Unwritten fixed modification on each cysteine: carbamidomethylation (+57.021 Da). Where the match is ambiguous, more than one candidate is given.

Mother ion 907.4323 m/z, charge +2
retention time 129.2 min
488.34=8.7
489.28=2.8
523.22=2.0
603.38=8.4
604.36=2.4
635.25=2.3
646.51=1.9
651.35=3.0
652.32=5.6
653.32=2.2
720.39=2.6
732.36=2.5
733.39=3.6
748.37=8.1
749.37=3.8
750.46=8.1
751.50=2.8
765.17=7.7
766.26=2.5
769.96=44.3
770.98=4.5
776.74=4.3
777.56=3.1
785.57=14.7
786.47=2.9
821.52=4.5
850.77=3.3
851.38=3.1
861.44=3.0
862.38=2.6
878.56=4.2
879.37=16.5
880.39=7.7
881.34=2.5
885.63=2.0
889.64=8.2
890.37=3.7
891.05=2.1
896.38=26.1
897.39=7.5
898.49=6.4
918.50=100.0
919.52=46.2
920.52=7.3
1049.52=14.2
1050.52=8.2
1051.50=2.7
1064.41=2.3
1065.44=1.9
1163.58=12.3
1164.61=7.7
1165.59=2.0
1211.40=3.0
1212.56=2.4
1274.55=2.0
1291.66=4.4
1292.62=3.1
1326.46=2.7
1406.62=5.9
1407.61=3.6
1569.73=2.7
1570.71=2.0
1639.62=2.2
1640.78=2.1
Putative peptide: IMYDQNMPAFDSILR
Confidence: 0.99
Other candidates: -
PTMs: none; Molecular formula: C80H124N20O24S2; Share of listed intensity explained: 73%; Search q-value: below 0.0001; Protein match: MACPF domain-containing protein (CGI_10008794, K1RGB4); Species: Magallana gigas; Precursor neutral mass: 1812.850 Da; Order not fixed by the main ion series: I1-M2, S12-L14
Annotated peaks: y4 at 488.34, y4 isotope at 489.28, b4 at 523.22, y5 at 603.38, y5 isotope at 604.36, b5 at 651.35, y6-18 at 732.36, y6-17 at 733.39, b6-17 at 748.37, b6-17 isotope at 749.37, y6 at 750.46, y6 isotope at 751.50, y13^2+ at 785.57, y7 at 821.52, b7-17 at 879.37, b7-17 isotope at 880.39, b7 at 896.38, b7 isotope at 897.39, y8 at 918.50, y8 isotope at 919.52, y9 at 1049.52, y9 isotope at 1050.52, b9 at 1064.41, b9 isotope at 1065.44, y10 at 1163.58, y10 isotope at 1164.61, b10 at 1211.40, b10 isotope at 1212.56, y11-17 at 1274.55, y11 at 1291.66, y11 isotope at 1292.62, b11 at 1326.46, y12 at 1406.62, y12 isotope at 1407.61, y13 at 1569.73, y13 isotope at 1570.71, b14 at 1639.62, b14 isotope at 1640.78

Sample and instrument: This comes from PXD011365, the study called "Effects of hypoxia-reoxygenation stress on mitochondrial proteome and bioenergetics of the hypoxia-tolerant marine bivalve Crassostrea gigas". The sample under study is from Magallana gigas. Sample details: material: gill mitochondria; extract: phosphoprotein-enriched mitochondrial proteins. The proteins were cleaved with trypsin. How were the ions fragmented? By CID. The fragment scans are low resolution (about ±0.5 m/z).